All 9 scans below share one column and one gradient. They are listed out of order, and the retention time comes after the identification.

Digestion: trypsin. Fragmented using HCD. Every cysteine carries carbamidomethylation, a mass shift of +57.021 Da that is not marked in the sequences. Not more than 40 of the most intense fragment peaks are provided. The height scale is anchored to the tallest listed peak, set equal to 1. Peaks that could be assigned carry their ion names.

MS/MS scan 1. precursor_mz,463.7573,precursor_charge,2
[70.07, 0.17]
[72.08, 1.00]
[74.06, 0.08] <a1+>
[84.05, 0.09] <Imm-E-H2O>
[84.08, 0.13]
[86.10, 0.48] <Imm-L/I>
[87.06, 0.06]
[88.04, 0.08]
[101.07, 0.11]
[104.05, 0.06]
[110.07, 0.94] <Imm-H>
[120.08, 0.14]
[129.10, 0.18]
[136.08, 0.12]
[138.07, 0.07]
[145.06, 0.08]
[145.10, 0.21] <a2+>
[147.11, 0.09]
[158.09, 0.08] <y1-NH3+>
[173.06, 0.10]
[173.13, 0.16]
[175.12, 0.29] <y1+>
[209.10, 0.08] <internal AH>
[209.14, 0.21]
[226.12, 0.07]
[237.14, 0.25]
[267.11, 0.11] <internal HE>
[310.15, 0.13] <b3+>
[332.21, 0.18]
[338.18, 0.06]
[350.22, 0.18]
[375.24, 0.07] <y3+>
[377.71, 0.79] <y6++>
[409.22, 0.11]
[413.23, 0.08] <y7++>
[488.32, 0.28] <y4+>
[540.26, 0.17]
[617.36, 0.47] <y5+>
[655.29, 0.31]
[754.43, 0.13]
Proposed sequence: TAHELSLR [99%]
RT: 23.6 min

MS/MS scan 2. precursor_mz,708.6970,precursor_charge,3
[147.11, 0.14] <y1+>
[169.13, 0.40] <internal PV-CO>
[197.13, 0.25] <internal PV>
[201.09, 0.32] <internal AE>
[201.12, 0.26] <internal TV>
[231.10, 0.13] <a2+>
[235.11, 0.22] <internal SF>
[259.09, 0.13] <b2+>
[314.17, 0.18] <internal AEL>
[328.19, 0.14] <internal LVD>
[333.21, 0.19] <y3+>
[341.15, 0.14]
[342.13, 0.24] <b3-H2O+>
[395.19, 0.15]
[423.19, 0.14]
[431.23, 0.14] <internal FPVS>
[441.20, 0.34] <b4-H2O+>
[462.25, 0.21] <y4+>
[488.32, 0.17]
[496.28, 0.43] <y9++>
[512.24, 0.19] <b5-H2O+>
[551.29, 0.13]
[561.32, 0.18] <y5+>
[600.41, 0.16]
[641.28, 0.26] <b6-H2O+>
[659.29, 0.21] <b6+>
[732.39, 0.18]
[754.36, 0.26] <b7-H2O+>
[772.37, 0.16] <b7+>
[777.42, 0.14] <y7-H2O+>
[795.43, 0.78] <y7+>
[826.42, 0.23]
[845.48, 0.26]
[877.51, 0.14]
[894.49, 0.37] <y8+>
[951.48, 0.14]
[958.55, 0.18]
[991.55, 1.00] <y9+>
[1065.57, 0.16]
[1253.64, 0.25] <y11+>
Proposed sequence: EQ[+0.9840]TVAELVDFPVSFVESVK [95%]
RT: 94.1 min

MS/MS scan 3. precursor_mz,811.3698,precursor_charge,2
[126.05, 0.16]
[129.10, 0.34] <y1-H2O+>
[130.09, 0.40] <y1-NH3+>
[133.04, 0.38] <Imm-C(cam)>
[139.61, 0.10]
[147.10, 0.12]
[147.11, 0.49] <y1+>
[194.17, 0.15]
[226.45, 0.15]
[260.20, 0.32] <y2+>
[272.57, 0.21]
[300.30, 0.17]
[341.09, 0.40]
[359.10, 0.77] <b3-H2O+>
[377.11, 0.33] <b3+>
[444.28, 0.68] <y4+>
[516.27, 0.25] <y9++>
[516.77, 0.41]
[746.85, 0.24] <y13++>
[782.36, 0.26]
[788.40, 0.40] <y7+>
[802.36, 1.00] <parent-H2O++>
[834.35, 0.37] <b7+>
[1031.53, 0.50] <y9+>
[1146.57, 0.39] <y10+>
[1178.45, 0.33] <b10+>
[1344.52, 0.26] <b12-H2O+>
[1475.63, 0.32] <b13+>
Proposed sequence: ESCVDSRPSCPSLK [99%]
RT: 18.1 min

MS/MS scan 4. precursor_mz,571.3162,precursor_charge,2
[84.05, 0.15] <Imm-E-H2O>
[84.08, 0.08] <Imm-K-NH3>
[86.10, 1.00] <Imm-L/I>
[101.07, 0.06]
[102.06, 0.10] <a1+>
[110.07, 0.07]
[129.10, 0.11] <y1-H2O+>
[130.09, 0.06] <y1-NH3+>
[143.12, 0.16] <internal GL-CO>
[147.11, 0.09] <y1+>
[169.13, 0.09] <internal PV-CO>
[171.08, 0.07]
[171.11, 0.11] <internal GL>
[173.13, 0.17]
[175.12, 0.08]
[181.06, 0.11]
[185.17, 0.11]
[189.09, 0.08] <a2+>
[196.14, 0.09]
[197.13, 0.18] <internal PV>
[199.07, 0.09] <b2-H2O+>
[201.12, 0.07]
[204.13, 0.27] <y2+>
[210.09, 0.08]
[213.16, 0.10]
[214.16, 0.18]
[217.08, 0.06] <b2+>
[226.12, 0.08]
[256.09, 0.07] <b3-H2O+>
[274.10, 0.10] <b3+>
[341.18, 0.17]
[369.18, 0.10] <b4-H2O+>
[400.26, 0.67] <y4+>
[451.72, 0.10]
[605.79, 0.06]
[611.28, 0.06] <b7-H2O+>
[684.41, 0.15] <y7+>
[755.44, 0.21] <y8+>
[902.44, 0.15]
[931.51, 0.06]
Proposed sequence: ESGLANGLPVGK [99%]
RT: 30.6 min

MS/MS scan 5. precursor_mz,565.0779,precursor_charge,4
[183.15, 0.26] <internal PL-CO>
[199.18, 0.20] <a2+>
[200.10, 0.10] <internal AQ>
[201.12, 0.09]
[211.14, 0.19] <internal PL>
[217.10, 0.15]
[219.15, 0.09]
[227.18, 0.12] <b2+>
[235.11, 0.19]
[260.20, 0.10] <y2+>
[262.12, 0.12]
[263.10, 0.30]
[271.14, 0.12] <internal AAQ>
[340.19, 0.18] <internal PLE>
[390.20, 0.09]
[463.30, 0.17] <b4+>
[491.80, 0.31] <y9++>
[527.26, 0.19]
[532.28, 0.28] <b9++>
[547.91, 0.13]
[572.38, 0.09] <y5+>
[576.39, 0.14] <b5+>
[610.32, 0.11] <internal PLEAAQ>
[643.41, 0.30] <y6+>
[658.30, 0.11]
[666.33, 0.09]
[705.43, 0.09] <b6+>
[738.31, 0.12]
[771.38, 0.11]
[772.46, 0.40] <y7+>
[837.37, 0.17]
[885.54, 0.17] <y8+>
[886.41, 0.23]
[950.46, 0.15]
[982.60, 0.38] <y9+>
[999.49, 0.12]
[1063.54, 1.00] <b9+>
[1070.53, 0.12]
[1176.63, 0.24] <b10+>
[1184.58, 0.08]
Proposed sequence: ILVHIENEDIVPLEAAQLLK [99%]
RT: 72.4 min

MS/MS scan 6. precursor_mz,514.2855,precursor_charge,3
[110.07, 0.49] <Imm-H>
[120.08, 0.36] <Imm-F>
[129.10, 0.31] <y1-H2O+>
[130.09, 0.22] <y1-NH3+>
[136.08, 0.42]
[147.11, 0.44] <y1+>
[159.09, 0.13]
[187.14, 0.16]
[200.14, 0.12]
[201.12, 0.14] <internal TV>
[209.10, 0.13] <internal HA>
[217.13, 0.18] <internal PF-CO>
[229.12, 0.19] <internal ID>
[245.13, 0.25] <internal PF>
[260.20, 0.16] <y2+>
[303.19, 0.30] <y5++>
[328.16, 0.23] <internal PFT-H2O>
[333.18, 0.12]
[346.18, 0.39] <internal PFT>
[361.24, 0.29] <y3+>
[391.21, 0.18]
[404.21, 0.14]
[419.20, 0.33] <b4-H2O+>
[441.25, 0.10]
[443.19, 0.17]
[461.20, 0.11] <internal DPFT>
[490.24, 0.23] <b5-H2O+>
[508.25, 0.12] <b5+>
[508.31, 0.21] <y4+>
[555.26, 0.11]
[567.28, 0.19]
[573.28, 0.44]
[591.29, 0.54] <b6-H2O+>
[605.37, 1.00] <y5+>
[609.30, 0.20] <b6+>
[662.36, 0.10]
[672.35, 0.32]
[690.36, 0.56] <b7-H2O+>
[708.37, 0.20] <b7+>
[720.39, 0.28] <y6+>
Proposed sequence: EGIHATVIDPFTIK [99%]
RT: 52.7 min

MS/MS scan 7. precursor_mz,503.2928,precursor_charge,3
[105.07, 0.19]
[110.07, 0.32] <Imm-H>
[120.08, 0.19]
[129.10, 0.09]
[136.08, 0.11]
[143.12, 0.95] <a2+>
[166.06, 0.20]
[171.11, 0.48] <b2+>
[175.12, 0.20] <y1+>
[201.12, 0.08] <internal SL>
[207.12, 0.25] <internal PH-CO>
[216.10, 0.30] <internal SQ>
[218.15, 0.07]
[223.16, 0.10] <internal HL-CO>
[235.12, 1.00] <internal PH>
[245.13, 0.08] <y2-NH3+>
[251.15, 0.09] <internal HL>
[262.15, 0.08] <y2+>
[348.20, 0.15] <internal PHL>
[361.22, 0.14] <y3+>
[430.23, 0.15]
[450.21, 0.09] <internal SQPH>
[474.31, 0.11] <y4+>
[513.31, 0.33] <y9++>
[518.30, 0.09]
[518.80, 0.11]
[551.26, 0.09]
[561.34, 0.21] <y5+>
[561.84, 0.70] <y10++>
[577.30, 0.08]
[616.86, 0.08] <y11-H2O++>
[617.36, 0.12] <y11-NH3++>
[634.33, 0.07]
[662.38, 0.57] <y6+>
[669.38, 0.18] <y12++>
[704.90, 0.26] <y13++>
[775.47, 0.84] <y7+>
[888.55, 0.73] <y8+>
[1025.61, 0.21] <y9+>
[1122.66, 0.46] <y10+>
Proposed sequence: VASQPHLITSLVSR [99%]
RT: 39.0 min

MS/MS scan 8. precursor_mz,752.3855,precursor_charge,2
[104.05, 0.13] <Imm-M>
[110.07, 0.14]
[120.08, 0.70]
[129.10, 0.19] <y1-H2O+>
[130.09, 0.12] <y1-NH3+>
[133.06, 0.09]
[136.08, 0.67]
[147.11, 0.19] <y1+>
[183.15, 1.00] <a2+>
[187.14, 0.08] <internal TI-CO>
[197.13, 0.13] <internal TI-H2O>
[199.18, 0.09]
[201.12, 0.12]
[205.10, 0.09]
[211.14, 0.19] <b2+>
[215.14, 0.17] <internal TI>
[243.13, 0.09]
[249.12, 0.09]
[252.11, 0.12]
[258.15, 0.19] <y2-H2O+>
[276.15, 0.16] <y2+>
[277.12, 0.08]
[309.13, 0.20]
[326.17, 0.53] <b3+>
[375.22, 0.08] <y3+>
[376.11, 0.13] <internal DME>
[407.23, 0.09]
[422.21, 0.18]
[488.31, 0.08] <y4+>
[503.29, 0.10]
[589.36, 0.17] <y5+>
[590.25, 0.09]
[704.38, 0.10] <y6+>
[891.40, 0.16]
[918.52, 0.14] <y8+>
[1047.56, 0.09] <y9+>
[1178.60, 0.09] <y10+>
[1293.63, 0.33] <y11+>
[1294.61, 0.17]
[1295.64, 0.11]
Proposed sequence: PIDMETIDTLVEK [99%]
RT: 93.1 min

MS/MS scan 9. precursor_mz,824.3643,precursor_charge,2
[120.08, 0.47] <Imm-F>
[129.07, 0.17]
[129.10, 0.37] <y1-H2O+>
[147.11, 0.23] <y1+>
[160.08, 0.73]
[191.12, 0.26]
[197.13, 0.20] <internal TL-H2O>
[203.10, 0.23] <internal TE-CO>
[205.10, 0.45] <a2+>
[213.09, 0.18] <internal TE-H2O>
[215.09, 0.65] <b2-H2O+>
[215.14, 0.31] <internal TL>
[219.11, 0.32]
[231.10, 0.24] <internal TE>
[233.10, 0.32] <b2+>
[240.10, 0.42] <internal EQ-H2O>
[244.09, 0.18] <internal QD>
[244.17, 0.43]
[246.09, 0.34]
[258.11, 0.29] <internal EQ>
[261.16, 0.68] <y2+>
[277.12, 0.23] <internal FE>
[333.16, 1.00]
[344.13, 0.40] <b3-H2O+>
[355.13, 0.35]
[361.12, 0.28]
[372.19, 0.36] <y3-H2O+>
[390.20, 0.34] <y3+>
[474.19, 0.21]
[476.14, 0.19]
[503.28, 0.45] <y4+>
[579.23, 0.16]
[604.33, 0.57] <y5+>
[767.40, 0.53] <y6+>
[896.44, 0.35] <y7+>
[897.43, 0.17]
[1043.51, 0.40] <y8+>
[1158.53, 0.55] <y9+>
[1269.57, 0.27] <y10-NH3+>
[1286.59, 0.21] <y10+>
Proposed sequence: MTEQDFEYTLENK [99%]
RT: 48.2 min